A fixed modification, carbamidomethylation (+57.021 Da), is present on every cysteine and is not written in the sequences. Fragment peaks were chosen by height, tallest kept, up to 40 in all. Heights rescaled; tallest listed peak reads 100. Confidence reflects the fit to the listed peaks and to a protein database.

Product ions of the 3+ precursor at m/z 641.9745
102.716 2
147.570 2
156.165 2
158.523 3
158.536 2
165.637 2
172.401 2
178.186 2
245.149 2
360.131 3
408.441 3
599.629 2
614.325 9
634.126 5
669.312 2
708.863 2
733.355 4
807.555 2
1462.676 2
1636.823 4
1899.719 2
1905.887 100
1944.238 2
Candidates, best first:
  QCAVKQYQNAEDTRGR (0.90)
Elemental formula: C77H126N28O28S | Precursor error: -0.0 ppm | Share of listed intensity explained: 7% | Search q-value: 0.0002 | Taxon: Escherichia coli | Residues the ladder does not order: Q1-A3, V4-K5, Q6-A10, E11-D12, T13-R16
Fragment assignments:
102.716 2 unassigned
147.570 2 unassigned
156.165 2 unassigned
158.523 3 unassigned
158.536 2 unassigned
165.637 2 unassigned
172.401 2 unassigned
178.186 2 unassigned
245.149 2 y4++
360.131 3 b3
408.441 3 unassigned
599.629 2 unassigned
614.325 9 unassigned
634.126 5 unassigned
669.312 2 y11++
708.863 2 unassigned
733.355 4 y6
807.555 2 unassigned
1462.676 2 unassigned
1636.823 4 unassigned
1899.719 2 unassigned
1905.887 100 unassigned
1944.238 2 unassigned

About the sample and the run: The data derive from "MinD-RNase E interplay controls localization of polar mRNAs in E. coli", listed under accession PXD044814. This one is from Escherichia coli. Recorded for this sample: strain: chi1488 (minicell-producing); material: minicells (cell poles); extract: anti-GFP pull-down of MS2-GFP-bound RNA, on-bead tryptic digest. Digestion: trypsin. The measurements were made on Q Exactive Plus. Fragment peaks have been charge-reduced to 1+ wherever their charge could be determined.